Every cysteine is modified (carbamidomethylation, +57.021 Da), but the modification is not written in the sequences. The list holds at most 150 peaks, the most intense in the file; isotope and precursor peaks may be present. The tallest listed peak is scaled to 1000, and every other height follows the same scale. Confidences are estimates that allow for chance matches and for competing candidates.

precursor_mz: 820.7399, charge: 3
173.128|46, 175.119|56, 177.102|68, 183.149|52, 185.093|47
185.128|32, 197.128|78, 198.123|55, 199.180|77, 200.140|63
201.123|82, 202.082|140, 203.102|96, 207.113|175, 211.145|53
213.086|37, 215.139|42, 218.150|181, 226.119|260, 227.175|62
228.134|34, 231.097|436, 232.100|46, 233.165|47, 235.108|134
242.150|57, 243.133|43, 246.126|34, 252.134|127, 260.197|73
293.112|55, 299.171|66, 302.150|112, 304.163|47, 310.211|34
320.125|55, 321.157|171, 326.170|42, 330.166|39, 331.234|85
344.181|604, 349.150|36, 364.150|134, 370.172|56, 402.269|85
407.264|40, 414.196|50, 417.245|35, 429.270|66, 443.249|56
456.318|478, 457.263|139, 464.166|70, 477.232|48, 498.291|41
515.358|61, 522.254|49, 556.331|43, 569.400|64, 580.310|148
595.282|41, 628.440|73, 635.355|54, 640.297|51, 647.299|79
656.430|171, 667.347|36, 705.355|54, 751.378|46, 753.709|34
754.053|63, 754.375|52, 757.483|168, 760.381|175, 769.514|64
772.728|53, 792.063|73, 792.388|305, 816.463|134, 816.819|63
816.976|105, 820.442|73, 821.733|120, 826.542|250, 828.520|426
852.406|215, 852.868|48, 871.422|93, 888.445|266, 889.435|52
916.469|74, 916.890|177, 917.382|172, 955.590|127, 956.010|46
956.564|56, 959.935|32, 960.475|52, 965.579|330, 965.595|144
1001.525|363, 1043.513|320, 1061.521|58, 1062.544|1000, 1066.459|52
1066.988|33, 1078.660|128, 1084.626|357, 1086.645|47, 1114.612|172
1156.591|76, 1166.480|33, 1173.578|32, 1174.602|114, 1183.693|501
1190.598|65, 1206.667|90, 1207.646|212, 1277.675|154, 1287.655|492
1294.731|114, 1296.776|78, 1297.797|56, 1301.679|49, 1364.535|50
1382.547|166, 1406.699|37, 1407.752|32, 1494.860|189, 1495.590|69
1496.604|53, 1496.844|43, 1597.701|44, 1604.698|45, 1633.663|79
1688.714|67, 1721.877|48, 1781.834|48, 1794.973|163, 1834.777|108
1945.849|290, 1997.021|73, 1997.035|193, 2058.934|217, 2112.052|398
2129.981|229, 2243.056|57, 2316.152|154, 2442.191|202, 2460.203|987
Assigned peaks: 218.15 (y2) | 331.23 (y3) | 402.27 (y4) | 515.36 (y5) | 628.44 (y6) | 757.48 (y7) | 828.52 (y8) | 965.58 (y9) | 1078.66 (y10) | 1294.73 (y12) | 1494.86 (y14) | 816.46 (y15^2) | 1794.97 (y16) | 1997.04 (y18) | 2112.05 (y19) | 753.71 (y20^3) | 2316.15 (y21) | 772.73 (y21^3) | 202.08 (b3) | 349.15 (b4) | 1166.48 (b11) | 1382.55 (b13) | 916.89 (b17^2) | 1945.85 (b18) | 2058.93 (b19) | 2129.98 (b20) | 2243.06 (b21) | 200.14 (y2-18) | 201.12 (y2-17) | 1364.54 (b13-18) | 321.16 (a4) | 2460.20 (parent) | 320.13 (internal GFD) | 330.17 (internal LSE) | 443.25 (internal LSEI)
Candidate: SGGFDSDYHSLSEIHAEILALAK
Posterior probability: 99%
Molecular formula: C109H166N28O37
Bonds covered: 17 of 22
Protein match: Peptidase M14 domain-containing protein (NEMVEDRAFT_v1g199717, A7RNH8)
Position in protein: 107-129
Species: Nematostella vectensis

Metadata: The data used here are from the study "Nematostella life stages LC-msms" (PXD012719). organism=Nematostella vectensis. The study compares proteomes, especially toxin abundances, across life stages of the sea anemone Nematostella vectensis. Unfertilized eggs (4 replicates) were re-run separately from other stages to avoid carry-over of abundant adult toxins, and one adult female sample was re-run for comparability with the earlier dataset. Digestion protease: trypsin. Instrument | Q Exactive. Where isotope peaks gave a fragment's charge, it was converted to its singly charged m/z.